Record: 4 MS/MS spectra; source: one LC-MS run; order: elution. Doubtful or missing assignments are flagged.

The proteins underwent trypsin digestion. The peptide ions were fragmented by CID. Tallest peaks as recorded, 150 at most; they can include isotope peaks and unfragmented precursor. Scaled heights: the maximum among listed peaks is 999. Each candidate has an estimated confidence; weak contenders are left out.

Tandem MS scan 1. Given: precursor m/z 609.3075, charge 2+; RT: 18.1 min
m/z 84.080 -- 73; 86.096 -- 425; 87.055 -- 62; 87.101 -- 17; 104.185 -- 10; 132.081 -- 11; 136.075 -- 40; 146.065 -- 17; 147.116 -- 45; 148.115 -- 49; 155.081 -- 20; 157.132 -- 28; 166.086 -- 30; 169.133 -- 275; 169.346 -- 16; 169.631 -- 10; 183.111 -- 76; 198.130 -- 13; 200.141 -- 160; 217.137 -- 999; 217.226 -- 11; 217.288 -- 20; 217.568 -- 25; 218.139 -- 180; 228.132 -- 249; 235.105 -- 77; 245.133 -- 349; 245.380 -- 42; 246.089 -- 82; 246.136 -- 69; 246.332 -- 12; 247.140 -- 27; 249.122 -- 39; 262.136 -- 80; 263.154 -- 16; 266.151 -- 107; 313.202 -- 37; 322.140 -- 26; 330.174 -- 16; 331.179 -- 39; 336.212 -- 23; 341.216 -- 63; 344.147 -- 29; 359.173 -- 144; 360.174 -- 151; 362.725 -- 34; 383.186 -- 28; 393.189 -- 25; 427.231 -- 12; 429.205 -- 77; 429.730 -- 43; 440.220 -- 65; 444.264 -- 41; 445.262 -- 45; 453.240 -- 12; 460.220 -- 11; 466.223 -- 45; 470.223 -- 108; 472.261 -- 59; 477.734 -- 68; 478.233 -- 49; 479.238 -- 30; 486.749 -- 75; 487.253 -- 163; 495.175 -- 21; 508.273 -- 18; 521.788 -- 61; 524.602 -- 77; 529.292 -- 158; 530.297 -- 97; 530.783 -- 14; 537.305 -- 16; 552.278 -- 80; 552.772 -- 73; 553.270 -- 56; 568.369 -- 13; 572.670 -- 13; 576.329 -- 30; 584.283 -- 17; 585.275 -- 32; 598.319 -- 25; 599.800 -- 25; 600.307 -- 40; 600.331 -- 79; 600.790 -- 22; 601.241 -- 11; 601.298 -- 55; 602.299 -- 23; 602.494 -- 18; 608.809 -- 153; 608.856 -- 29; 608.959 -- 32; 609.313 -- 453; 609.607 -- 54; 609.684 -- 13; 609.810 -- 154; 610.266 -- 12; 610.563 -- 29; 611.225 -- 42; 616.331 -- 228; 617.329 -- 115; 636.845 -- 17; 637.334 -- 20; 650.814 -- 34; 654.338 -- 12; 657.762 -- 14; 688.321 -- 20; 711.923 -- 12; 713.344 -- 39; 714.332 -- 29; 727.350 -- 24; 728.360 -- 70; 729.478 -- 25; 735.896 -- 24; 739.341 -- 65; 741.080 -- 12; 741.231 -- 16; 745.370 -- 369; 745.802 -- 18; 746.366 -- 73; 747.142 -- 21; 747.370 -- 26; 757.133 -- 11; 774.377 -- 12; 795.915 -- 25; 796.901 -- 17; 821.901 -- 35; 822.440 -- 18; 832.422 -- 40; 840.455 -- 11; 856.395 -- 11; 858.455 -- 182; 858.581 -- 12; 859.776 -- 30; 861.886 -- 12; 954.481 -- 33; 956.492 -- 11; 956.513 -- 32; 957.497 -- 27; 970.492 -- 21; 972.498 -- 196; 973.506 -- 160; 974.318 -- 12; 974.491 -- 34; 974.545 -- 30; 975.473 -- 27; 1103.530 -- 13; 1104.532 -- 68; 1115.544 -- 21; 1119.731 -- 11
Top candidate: LMNLESPGIDK isolated at M+1
Certainty: 0.90
Runners-up: none
Cleavages seen: 7 of 10 | Stretches of unproven order: P7-I9, D10-K11
Assigned peaks:
262.136 y2 +DK
529.292 y5 +PGI
616.331 y6 +S
745.370 y7 +E
858.455 y8 +L
429.730 y8^2+
972.498 y9 +N
486.749 y9^2+
1103.530 y10 +M
552.278 y10^2+
245.133 b2 +LM
359.173 b3 +N
472.261 b4 +L
601.298 b5 +E
688.321 b6 +S
598.319 y6-H2O
727.350 y7-H2O
728.360 y7-NH3
840.455 y8-H2O
954.481 y9-H2O
584.283 b5-NH3
217.137 a2
331.179 a3
444.264 a4
599.800 precursor-H2O^2+
600.307 precursor-NH3^2+
608.809 precursor^2+
155.081 internal PG
228.132 internal NL
246.089 internal MN
84.080 imm(K-NH3)
86.096 imm(L/I)
87.055 imm(N)
246.136 b2 isotope
247.140 b2 2nd isotope
487.253 y9^2+ isotope
530.297 y5 isotope
602.299 b5 isotope
609.313 precursor^2+ isotope
609.810 precursor^2+ 2nd isotope
617.329 y6 isotope
973.506 y9 isotope
1104.532 y10 isotope

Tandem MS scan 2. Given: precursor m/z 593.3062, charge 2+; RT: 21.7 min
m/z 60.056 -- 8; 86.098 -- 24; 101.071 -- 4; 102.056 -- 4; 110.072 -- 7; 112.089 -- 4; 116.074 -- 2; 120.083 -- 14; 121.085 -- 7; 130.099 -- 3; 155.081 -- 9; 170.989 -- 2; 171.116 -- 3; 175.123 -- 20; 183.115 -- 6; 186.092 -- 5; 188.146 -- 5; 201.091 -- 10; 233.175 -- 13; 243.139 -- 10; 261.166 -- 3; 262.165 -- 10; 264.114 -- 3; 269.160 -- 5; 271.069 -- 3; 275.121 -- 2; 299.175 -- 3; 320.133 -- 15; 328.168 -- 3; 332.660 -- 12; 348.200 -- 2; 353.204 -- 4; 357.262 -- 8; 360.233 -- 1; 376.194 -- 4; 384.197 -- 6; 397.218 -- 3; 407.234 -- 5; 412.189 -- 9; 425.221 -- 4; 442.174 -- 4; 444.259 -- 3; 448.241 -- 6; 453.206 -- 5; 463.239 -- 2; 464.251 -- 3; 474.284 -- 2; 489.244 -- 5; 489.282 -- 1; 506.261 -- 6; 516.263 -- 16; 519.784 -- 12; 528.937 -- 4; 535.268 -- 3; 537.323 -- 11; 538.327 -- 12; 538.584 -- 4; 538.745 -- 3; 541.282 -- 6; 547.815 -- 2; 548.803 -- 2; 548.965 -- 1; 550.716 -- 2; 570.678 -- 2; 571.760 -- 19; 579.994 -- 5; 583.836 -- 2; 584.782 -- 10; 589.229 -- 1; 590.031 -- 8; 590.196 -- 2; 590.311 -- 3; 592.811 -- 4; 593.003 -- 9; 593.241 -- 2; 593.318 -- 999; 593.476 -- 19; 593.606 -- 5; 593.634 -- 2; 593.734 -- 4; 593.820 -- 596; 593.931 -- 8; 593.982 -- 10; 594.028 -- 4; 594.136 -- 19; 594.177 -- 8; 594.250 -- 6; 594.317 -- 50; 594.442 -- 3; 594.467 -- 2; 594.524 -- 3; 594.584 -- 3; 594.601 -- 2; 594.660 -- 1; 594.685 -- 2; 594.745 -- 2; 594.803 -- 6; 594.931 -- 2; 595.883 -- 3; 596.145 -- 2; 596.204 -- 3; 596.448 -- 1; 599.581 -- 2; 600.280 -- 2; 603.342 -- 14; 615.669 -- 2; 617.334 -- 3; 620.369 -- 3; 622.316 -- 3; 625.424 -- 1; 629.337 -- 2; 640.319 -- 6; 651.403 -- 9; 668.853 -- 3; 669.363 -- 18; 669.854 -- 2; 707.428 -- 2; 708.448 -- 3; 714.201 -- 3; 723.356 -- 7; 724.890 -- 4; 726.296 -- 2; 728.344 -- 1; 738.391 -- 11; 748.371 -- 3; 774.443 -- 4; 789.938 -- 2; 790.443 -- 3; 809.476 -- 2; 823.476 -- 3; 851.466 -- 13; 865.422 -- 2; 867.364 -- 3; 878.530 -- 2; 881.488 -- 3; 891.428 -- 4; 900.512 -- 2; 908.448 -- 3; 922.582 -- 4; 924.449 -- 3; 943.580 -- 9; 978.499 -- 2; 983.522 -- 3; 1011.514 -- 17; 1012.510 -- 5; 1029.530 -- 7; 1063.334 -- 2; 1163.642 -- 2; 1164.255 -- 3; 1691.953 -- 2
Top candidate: FLEVVQLC[Carbamidomethyl]R plus a sodium ion in place of a proton (+21.982 Da), site not determined
Certainty: 0.60
Runners-up: none
Assigned peaks:
175.123 y1 +R
448.241 y3 +LC[Carbamidomethyl]
774.443 y6 +VVQ
463.239 y7^2+ +E[Cation:Na]
519.784 y8^2+ +L
261.166 b2 +FL
412.189 b3 +E[Cation:Na]
738.391 b6 +VVQ
1011.514 b8 +LC[Carbamidomethyl]
908.448 y7-NH3
384.197 a3
983.522 a8
593.318 precursor^2+
86.098 imm(L/I)
112.089 imm(R-NH3)
120.083 imm(F)
1012.510 b8 isotope

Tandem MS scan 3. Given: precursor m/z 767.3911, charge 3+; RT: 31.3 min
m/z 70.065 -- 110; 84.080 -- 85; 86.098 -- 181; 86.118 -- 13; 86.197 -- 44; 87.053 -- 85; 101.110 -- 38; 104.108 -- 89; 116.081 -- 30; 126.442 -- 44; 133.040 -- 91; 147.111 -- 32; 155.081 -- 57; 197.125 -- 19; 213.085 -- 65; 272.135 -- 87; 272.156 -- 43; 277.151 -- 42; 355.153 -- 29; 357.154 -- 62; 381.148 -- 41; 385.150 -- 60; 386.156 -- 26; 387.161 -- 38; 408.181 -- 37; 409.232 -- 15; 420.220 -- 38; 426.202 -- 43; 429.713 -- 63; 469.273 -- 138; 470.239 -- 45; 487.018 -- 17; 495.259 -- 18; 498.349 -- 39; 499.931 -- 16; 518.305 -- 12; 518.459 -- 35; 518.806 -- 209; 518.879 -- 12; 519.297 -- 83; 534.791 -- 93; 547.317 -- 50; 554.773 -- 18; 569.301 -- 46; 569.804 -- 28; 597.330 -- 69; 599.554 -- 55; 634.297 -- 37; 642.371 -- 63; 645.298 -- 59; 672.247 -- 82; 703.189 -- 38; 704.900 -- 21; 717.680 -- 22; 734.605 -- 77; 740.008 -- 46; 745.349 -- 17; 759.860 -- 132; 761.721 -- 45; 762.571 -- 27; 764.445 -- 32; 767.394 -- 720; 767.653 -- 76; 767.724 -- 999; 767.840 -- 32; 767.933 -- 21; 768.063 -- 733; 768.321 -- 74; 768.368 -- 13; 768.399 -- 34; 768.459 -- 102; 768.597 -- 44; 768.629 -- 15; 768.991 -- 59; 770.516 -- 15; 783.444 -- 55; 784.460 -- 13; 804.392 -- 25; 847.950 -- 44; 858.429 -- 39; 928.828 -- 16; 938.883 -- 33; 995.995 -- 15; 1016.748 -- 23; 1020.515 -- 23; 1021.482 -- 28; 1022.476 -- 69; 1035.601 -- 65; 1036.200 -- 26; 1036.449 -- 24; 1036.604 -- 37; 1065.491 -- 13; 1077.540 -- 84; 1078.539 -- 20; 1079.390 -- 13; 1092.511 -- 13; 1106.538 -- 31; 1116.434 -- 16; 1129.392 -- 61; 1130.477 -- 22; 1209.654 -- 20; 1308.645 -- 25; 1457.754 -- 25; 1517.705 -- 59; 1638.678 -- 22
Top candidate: no reliable match

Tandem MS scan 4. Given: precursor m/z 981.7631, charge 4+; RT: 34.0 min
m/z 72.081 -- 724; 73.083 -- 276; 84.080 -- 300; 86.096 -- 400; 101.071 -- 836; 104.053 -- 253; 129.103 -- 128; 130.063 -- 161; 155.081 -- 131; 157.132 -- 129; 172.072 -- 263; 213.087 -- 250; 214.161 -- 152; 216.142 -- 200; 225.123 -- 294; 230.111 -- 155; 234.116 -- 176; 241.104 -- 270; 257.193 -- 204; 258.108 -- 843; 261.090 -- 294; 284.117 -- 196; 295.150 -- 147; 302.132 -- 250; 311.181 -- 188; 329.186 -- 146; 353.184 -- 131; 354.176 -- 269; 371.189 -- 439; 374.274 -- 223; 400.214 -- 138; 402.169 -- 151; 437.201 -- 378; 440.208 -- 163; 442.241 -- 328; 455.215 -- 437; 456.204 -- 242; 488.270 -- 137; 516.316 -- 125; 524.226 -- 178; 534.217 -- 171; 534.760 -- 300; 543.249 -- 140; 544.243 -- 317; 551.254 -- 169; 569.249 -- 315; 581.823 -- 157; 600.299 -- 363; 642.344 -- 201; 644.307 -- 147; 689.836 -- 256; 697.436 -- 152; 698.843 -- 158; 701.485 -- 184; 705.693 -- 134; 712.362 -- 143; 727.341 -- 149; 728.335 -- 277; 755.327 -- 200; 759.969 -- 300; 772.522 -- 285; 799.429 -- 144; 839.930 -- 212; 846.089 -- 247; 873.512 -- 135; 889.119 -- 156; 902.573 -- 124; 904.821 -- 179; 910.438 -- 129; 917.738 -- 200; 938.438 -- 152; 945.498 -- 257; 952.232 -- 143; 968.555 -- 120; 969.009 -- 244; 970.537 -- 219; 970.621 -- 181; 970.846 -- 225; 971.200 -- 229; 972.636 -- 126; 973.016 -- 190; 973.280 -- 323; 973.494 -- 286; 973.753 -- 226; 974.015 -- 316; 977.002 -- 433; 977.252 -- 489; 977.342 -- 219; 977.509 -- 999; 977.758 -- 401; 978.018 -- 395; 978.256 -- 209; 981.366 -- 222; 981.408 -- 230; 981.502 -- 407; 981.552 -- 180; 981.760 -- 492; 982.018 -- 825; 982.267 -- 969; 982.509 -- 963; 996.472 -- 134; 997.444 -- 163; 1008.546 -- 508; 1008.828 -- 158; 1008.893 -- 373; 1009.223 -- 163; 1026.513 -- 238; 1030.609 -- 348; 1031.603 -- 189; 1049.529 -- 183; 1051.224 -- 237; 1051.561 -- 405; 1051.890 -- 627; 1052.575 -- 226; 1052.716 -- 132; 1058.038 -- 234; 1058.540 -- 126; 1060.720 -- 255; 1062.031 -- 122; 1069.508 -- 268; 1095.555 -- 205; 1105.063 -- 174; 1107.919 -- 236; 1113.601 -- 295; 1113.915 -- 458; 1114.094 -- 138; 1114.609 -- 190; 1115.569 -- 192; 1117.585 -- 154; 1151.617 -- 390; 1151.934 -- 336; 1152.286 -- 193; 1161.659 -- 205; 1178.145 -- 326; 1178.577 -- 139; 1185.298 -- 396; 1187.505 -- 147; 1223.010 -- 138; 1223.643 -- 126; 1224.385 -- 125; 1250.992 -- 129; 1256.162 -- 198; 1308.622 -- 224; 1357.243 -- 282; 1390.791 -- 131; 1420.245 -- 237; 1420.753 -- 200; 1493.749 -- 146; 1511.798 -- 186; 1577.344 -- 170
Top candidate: QELTNWEIAQTVLVALHSSSPTQEVMEEATLIVKK isolated at M+1
Certainty: 0.30
Runners-up: QELTNWEIAQTVLVALHSSSPTQ[Deamidated]EVMEEATLIVKK - 0.30; QELTNWEIAQ[Deamidated]TVLVALHSSSPTQEVMEEATLIVKK - 0.05; QELTN[Deamidated]WEIAQTVLVALHSSSPTQEVMEEATLIVKK - 0.05
Assigned peaks, assuming the first:
374.274 y3 +VKK
701.485 y6 +TLI
772.522 y7 +A
1030.609 y9 +EE
1161.659 y10 +M
945.498 y17^2+
970.537 y27^3+
1511.798 y28^2+ +I
1051.224 y29^3+ +E
258.108 b2 +QE
371.189 b3 +L
974.015 b17^2+
129.103 y1-H2O
257.193 y2-H2O
1105.063 y20-H2O^2+
353.184 b3-H2O
455.215 b4-NH3
569.249 b5-NH3
755.327 b6-NH3
996.472 b8-H2O
997.444 b8-NH3
1008.546 b18-H2O^2+
1095.555 b20-H2O^2+
101.071 a1
230.111 a2
977.002 precursor-H2O^4+
977.252 precursor-NH3^4+
302.132 internal EAT
400.214 internal AQTV
456.204 internal PTQE
72.081 imm(V)
84.080 imm(K-NH3)
86.096 imm(L/I)
104.053 imm(M)
977.509 precursor-NH3^4+ isotope
977.758 precursor-NH3^4+ 2nd isotope
978.018 precursor-NH3^4+ 3rd isotope
1051.561 y29^3+ isotope
1051.890 y29^3+ 2nd isotope